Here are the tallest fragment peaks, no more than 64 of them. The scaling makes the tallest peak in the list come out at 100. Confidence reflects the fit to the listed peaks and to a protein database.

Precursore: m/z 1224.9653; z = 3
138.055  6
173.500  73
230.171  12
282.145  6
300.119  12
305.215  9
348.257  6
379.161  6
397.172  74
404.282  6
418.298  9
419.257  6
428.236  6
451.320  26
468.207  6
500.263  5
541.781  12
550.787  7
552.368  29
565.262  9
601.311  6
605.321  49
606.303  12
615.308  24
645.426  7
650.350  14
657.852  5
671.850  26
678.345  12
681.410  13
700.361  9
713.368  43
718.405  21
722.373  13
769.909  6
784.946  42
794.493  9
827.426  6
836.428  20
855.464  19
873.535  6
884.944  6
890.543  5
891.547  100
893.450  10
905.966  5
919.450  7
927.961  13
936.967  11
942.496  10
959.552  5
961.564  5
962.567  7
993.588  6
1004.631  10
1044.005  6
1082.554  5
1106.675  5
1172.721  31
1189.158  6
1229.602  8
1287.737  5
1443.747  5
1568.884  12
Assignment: [TMTpro]-NADLHSGTELTLDNSMTPPSDPALPLETK[TMTpro] (99%)
Mass error: -3.0 ppm
Cleavages seen: 22 of 28
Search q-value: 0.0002
Source protein: Microtubule-associated protein 4 (Map4, Q5M7W5)
Residues: 530-558
Taxon: Rattus norvegicus
Residues whose order the peaks leave open: A2-D3, L12-D13, M16-T17, P18-S20, P22-A23
Ion assignments:
- int(PPS), 282.145
- int(PSD), 300.119
- intact tag, 305.215
- int(PPSD), 397.172
- b1, 419.257
- b5 2+, 428.236
- y1, 451.320
- int(PSDPA), 468.207
- b7 2+, 500.263
- b8-H2O 2+, 541.781
- b8 2+, 550.787
- y2, 552.368
- int(PPSDPA), 565.262
- b3, 605.321
- b9-H2O 2+, 606.303
- b9 2+, 615.308
- b10 2+, 671.850
- y3, 681.410
- b11-H2O 2+, 713.368
- b4, 718.405
- b11 2+, 722.373
- b12-H2O 2+, 769.909
- y12 2+, 784.946
- y4, 794.493
- b13-H2O 2+, 827.426
- b13 2+, 836.428
- b5, 855.464
- y5-H2O, 873.535
- b14-NH3 2+, 884.944
- y5, 891.547
- b14 2+, 893.450
- b15-H2O 2+, 927.961
- b15 2+, 936.967
- b6, 942.496
- y6, 1004.631
- b17-H2O 2+, 1044.005
- b8-H2O, 1082.554
- y8, 1172.721
- b9, 1229.602
- y9, 1287.737
- b11, 1443.747
- y12, 1568.884

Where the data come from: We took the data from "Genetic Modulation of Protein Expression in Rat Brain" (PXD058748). Biological source: Rattus norvegicus. Conditions of this sample: material: whole brain. The enzyme used for digestion was trypsin. Instrument: Orbitrap Fusion; fragmentation: HCD.